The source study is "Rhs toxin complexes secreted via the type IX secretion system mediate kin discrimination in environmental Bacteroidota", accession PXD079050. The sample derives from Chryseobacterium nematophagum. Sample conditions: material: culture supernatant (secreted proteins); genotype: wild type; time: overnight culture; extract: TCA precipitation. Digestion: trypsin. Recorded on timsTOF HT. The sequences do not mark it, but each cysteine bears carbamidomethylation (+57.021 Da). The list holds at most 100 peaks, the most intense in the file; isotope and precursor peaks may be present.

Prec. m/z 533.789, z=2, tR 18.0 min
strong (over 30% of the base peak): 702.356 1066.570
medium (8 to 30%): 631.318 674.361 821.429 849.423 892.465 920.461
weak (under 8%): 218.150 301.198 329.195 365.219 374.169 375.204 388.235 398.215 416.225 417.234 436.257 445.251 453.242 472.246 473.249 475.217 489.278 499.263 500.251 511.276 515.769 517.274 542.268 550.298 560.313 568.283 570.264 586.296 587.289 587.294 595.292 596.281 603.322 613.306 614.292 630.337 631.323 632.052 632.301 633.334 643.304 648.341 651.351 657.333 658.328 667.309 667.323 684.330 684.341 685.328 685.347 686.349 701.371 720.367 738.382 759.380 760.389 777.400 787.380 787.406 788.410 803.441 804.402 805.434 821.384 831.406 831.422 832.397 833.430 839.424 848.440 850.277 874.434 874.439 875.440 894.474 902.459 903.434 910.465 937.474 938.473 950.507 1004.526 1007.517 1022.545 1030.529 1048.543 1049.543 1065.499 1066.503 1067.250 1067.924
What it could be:
* RATSTNAFAK, 99%
PTMs: none
Chemical formula: C45H75N15O15
Share of listed intensity explained: 86%
Backbone bonds with an ion: 9 of 9
Taxon: Chryseobacterium nematophagum
Termini: one end was not made by the enzyme
Residues whose order the peaks leave open: none
Peak assignments: y2 = 218.15, y3 = 365.22, y4 = 436.26, y5 = 550.30, y6 = 651.35, y7 = 738.38, y8 = 839.42, y9 = 910.47, b3 = 329.20, b4 = 416.23, b5 = 517.27, b6 = 631.32, b7 = 702.36, b8 = 849.42, b9 = 920.46, y6-H2O = 633.33, y7-H2O = 720.37, b4-H2O = 398.22, b5-H2O = 499.26, b5-NH3 = 500.25, b6-H2O = 613.31, b6-NH3 = 614.29, b7-H2O = 684.34, b7-NH3 = 685.33, b8-H2O = 831.41, b8-NH3 = 832.40, b9-H2O = 902.46, b9-NH3 = 903.43, a3 = 301.20, a5 = 489.28, a6 = 603.32, a7 = 674.36, a8 = 821.43, a9 = 892.47, precursor = 1066.57, int(STNA) = 374.17, b7-H2O 13C = 685.35, b7-H2O 13C2 = 686.35